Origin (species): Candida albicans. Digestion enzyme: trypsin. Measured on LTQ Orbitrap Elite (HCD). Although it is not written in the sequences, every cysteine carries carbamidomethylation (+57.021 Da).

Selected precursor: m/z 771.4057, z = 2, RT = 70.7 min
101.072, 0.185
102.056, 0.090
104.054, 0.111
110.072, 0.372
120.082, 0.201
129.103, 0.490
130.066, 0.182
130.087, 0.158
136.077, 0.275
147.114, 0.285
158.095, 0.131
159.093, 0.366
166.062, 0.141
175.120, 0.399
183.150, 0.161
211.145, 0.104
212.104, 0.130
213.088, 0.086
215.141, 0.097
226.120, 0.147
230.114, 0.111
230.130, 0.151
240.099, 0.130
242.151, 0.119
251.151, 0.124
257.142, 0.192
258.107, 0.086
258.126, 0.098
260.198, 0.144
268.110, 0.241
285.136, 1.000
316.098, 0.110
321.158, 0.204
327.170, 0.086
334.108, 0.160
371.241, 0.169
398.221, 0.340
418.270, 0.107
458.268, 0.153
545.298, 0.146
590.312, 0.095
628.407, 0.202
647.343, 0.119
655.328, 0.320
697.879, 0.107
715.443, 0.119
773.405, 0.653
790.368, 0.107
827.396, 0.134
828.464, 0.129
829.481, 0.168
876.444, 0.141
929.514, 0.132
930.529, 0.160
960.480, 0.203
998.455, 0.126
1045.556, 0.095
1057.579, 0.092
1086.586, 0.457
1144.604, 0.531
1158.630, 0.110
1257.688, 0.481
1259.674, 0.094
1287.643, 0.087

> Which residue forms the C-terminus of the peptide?
R = arginine.

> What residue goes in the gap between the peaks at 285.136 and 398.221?
Delta = 113.085; match: leucine or isoleucine (L/I) (residue mass 113.084).

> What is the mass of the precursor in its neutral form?
First m/z − 1.00728, then × 2: 1540.797 Da.

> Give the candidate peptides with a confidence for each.
FHLSQTGEASIPVR
Match confidence: probable, 90%
Runners-up: none in contention

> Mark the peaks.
{"175.120": "y1", "371.241": "y3", "828.464": "y8", "929.514": "y9", "1057.579": "y10", "1144.604": "y11", "1257.688": "y12", "697.879": "y13++", "285.136": "b2", "398.221": "b3", "158.095": "y1-NH3", "257.142": "a2", "101.072": "immonium Q", "102.056": "immonium E", "110.072": "immonium H", "120.082": "immonium F"}